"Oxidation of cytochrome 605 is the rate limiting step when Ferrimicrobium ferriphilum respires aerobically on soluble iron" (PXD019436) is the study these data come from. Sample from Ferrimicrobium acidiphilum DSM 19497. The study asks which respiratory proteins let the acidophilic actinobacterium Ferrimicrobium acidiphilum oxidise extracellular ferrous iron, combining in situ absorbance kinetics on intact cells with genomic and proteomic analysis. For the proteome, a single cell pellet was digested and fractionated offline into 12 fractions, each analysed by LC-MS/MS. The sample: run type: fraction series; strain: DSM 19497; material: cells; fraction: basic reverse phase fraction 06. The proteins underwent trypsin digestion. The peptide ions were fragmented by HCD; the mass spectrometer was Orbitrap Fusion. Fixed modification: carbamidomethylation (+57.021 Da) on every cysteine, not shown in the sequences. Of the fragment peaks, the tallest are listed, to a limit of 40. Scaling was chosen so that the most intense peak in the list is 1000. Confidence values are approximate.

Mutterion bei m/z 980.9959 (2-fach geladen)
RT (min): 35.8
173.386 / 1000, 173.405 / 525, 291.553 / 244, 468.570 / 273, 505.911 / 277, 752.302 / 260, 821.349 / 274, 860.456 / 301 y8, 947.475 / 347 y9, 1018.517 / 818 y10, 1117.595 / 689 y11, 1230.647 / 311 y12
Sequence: TETEAAQLVASAGIEEVSR (confidence 90%)
Mods: none; Mass error: +1.2 ppm; Intensity explained: 46%; Bonds covered: 5 of 18; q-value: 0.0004; Source protein: Succinate--CoA ligase [ADP-forming] subunit beta (sucC, A0A0D8FTE7); Protein positions: 148-166; Species: Ferrimicrobium acidiphilum